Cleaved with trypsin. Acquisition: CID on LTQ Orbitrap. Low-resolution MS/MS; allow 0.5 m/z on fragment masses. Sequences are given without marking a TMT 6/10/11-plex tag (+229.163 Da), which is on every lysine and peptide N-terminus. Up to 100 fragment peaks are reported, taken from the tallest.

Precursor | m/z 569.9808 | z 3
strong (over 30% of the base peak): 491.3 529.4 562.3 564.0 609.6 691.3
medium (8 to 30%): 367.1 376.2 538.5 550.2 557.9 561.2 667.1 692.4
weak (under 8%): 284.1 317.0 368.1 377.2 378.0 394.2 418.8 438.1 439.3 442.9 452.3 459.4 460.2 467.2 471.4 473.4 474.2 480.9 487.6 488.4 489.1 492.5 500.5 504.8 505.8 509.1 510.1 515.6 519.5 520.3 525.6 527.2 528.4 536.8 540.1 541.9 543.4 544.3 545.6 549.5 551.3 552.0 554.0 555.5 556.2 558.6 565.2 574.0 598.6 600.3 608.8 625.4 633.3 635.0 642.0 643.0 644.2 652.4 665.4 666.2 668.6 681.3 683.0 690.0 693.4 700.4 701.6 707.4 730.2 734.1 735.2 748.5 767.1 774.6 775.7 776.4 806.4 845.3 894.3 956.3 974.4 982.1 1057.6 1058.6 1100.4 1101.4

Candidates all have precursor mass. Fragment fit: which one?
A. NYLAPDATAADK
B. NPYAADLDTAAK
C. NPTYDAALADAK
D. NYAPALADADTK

Result: A, NYLAPDATAADK. The b and y ions that match come to 12 for A, 5 for B, 6 for C and 2 for D.

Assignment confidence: 99%
Annotated peaks:
376.2: y1
377.2: y1 isotope
491.3: y2
492.5: y2 isotope
529.4: b8-H2O++
538.5: b8++
544.3: y3-H2O
562.3: y3
564.0: p-H2O+++
609.6: b10++
633.3: y4
667.1: b11++
691.3: b4
692.4: b4 isotope